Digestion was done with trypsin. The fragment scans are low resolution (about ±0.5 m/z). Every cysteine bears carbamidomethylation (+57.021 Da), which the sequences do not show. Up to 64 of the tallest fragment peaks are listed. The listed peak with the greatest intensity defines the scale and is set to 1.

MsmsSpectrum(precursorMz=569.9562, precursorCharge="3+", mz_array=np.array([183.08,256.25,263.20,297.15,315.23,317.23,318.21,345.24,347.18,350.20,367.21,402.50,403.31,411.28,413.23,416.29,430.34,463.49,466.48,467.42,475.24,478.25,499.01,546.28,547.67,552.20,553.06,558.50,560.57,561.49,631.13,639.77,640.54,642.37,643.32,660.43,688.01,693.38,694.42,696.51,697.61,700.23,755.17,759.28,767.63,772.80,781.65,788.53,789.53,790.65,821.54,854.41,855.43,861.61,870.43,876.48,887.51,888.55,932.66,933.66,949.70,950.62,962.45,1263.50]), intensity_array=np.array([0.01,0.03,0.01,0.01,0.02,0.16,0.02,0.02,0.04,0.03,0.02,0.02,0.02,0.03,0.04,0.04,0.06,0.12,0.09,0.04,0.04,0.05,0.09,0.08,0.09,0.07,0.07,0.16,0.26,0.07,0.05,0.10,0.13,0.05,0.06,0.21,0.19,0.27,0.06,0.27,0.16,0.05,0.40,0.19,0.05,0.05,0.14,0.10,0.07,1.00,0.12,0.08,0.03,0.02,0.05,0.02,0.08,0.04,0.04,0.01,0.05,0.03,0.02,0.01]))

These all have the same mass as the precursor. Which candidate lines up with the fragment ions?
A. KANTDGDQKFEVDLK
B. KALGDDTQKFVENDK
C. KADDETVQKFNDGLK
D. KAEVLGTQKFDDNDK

C, that is, KADDETVQKFNDGLK.

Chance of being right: 99%
Peak assignments:
790.65: y14(2+)
755.17: y13(2+)
696.51: b12(2+)
693.38: y6
660.43: b6
759.28: b7
317.23: y3
781.65: b14(2+) or y14-18(2+)
821.54: y7
639.77: y11(2+)
466.48: y8-18(2+)
546.28: y5
887.51: b8
430.34: b4
694.42: y6 13C
643.32: b6-17
870.43: b8-17
949.70: y8
642.37: b6-18
347.18: y6(2+)
475.24: y8(2+)
413.23: b4-17
888.55: b8 13C
950.62: y8 13C
411.28: y7(2+)
315.23: b3